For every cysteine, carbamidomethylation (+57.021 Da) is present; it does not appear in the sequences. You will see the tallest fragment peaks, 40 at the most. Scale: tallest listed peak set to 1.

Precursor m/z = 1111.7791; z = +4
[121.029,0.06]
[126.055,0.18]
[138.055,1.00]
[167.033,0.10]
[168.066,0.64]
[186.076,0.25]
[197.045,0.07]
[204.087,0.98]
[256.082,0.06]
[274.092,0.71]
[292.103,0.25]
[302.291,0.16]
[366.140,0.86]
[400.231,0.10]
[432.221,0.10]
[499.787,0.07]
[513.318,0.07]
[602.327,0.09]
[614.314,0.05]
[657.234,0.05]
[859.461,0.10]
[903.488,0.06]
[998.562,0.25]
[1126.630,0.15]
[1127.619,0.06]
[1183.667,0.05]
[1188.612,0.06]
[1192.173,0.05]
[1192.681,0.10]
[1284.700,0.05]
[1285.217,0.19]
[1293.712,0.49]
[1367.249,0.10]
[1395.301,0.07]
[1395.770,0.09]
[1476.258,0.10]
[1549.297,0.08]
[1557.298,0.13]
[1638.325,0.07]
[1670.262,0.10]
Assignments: nothing assigned
Matches: no confident match

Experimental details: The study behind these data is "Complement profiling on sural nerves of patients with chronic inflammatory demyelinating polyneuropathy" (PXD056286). Source species: Homo sapiens. Digestion: trypsin. The peptide ions were fragmented by HCD; the mass spectrometer was Q Exactive HF.